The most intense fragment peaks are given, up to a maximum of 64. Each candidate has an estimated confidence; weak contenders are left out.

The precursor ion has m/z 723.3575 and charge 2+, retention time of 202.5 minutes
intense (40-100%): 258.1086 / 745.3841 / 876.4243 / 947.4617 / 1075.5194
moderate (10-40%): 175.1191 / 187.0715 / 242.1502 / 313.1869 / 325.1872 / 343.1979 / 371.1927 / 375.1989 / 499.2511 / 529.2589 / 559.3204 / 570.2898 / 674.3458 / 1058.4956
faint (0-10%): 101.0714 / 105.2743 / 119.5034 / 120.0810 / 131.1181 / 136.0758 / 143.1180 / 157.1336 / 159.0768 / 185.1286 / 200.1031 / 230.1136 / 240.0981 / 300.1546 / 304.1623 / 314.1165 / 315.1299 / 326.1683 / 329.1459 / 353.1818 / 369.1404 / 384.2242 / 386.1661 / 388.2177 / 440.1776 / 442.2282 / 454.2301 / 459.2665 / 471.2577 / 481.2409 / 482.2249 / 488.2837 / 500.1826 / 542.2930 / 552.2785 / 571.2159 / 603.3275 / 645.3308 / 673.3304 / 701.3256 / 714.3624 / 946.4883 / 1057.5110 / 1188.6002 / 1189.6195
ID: ADALQAMADALAER (0.99)
PTMs: none; Chemical formula: C59H100N18O22S; Calculated monoisotopic mass: 1444.6980 Da; Matched intensity: 87%; Backbone bonds with an ion: 12 of 13
Interpreted peaks: 175.1191 -> y1, 304.1623 -> y2, 375.1989 -> y3, 488.2837 -> y4, 559.3204 -> y5, 674.3458 -> y6, 745.3841 -> y7, 876.4243 -> y8, 947.4617 -> y9, 1075.5194 -> y10, 1188.6002 -> y11, 187.0715 -> b2, 258.1086 -> b3, 371.1927 -> b4, 499.2511 -> b5, 570.2898 -> b6, 701.3256 -> b7, 471.2577 -> y4-NH3, 542.2930 -> y5-NH3, 1057.5110 -> y10-H2O, 1058.4956 -> y10-NH3, 529.2589 -> y10-H2O++, 240.0981 -> b3-H2O, 353.1818 -> b4-H2O, 481.2409 -> b5-H2O, 482.2249 -> b5-NH3, 552.2785 -> b6-H2O, 159.0768 -> a2, 230.1136 -> a3, 343.1979 -> a4, 673.3304 -> a7, 157.1336 -> AL-CO internal, 185.1286 -> AL internal, 200.1031 -> QA internal, 242.1502 -> LQ internal, 300.1546 -> DAL internal, 313.1869 -> ALQ internal, 384.2242 -> ALQA internal, 101.0714 -> immonium Q

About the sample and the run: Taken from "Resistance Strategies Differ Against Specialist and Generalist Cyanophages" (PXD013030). The proteins underwent trypsin digestion. Instrument and fragmentation method: Q Exactive, HCD.